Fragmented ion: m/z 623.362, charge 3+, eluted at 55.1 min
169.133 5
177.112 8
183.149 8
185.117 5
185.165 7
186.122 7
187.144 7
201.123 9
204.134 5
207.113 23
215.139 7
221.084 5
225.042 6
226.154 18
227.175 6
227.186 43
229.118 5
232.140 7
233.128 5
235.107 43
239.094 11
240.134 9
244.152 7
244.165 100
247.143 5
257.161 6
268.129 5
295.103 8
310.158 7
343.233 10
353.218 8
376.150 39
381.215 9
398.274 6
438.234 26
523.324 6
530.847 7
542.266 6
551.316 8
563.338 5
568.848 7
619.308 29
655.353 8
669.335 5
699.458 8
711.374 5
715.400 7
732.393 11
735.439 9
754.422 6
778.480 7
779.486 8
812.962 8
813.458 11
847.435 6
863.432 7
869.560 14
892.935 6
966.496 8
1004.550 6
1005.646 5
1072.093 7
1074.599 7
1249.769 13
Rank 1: [-17.0265]-QGVLGIKVKVMLPYDPK
Match confidence: 99%
Competing matches: nothing close
Bonds covered: 9 of 16
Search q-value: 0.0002
Precursor neutral mass: 1867.064 Da
Order not shown by the fragments: Q1-V3, K7-V8, K9-V10, P13-D15, P16-K17
Annotated peaks: 226.154 [y2-H2O], 240.134 [a3], 244.165 [y2], 268.129 [b3], 310.158 [y5++], 353.218 [a4], 376.150 [internal-PYD], 381.215 [b4], 398.274 [internal-GIKV], 438.234 [b5], 523.324 [a6], 551.316 [b6], 568.848 [b11++], 619.308 [y5], 732.393 [y6], 778.480 [b8], 812.962 [b15++], 813.458 [b15++ isotope], 863.432 [y7], 1005.646 [b10], 1249.769 [b12]

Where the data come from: Sample origin: Drosophila melanogaster. Sample conditions: material: ovary; extract: streptavidin-enriched biotinylated peptides. Digested with trypsin. Run on Orbitrap Eclipse, fragmented with HCD.